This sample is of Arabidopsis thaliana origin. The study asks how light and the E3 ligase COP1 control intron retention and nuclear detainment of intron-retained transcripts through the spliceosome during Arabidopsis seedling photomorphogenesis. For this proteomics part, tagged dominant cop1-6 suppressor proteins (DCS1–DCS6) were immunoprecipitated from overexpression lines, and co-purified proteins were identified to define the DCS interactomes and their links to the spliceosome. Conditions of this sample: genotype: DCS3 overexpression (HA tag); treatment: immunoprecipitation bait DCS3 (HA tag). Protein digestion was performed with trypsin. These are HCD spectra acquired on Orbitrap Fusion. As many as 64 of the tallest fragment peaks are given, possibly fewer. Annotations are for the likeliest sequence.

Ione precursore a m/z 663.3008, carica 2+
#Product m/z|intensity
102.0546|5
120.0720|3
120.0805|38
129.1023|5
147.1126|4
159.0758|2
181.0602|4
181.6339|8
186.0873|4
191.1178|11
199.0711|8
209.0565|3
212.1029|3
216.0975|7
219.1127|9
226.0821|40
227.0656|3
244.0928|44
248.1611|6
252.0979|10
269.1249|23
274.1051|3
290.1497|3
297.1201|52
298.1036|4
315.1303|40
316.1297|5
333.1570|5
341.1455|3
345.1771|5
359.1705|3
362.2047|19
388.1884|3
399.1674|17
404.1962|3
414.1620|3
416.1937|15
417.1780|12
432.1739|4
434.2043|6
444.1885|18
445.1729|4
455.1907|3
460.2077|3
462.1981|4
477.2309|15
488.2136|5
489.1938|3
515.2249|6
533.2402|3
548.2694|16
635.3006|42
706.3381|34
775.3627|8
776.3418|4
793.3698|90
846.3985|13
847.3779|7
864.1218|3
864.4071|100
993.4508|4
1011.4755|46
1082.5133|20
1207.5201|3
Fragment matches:
147.1126	y1+ +K
248.1611	y2+ +T
362.2047	y3+ +N
477.2309	y4+ +D
548.2694	y5+ +A
635.3006	y6+ +S
706.3381	y7+ +A
793.3698	y8+ +S
864.4071	y9+ +A
1011.4755	y10+ +F
1082.5133	y11+ +A
244.0928	b2+ +EN
315.1303	b3+ +A
462.1981	b4+ +F
533.2402	b5+ +A
129.1023	y1-H2O+
345.1771	y3-NH3+
460.2077	y4-NH3+
775.3627	y8-H2O+
776.3418	y8-NH3+
846.3985	y9-H2O+
847.3779	y9-NH3+
226.0821	b2-H2O+
227.0656	b2-NH3+
297.1201	b3-H2O+
298.1036	b3-NH3+
444.1885	b4-H2O+
445.1729	b4-NH3+
515.2249	b5-H2O+
102.0546	a1+
216.0975	a2+
434.2043	a4+
159.0758	AS internal
186.0873	NA internal
191.1178	AF-CO internal
219.1127	AF internal
274.1051	SAD internal
290.1497	AFA internal
333.1570	NAF internal
404.1962	NAFA internal
120.0805	imm. F
Shortlist:
- ENAFASASADNTK	secure
Mods: none
Error: -1.9 ppm
Neutral mass: 1324.587 Da
Order taken from the database: E1-N2